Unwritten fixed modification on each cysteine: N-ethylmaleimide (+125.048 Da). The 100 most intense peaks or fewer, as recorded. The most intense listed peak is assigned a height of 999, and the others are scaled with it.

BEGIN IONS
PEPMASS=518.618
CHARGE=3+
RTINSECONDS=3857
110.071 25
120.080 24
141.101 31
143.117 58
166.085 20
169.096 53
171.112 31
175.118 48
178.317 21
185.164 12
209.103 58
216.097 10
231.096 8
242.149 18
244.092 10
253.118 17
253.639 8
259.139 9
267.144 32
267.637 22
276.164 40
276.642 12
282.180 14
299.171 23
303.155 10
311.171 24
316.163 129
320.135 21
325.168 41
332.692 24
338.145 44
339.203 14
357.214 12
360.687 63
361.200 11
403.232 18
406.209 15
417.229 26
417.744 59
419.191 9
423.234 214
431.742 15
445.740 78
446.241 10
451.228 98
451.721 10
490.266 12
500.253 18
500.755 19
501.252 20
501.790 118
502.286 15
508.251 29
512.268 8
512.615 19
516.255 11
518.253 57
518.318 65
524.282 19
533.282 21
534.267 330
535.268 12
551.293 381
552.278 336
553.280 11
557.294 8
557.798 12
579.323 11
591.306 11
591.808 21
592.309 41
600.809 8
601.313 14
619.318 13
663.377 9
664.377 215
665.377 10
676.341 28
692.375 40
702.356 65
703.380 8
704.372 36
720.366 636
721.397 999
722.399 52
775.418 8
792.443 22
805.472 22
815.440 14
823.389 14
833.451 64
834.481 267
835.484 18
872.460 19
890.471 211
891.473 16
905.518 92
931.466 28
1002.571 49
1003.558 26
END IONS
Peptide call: HAELTPAIGLQFTR
Est. probability: 0.99
PTMs: none
Elemental formula: C70H112N20O20
Calculated monoisotopic mass: 1552.8362 Da
Cleavages seen: 12 of 13
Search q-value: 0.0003
Neutral mass: 1552.832 Da
Order not fixed by the main ion series: H1-A2
Annotated peaks:
175.118 → y1
276.164 → y2
423.234 → y3
551.293 → y4
664.377 → y5
332.692 → y5^2
721.397 → y6
361.200 → y6^2
834.481 → y7
417.744 → y7^2
905.518 → y8
1002.571 → y9
501.790 → y9^2
209.103 → b2
338.145 → b3
451.228 → b4
552.278 → b5
276.642 → b5^2
325.168 → b6^2
720.366 → b7
360.687 → b7^2
833.451 → b8
417.229 → b8^2
890.471 → b9
445.740 → b9^2
1003.558 → b10
259.139 → y2-NH3
406.209 → y3-NH3
533.282 → y4-H2O
267.144 → y4-H2O^2
703.380 → y6-H2O
704.372 → y6-NH3
320.135 → b3-H2O
534.267 → b5-H2O
267.637 → b5-H2O^2
316.163 → b6-H2O^2
702.356 → b7-H2O
815.440 → b8-H2O
872.460 → b9-H2O
557.798 → b11-NH3^2
524.282 → a5
692.375 → a7
512.615 → p-H2O^3
141.101 → internal-PA-CO
143.117 → internal-IG-CO
169.096 → internal-PA
171.112 → internal-IG
242.149 → internal-LQ
282.180 → internal-PAI
299.171 → internal-GLQ
339.203 → internal-PAIG
446.241 → internal-GLQF
490.266 → internal-LQFT
110.071 → imm. H
120.080 → imm. F
535.268 → b5-H2O iso1
553.280 → b5 iso1
665.377 → y5 iso1
722.399 → y6 iso1
835.484 → y7 iso1
891.473 → b9 iso1

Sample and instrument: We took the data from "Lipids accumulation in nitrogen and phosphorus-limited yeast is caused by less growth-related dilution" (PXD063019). Species in the dataset: Yarrowia lipolytica and Rhodotorula toruloides. Recorded for this sample: strain: IFO0880; material: cells; method: label-free data-dependent acquisition, Orbitrap Fusion Lumos. Protein digestion was performed with trypsin. The data were collected using HCD fragmentation.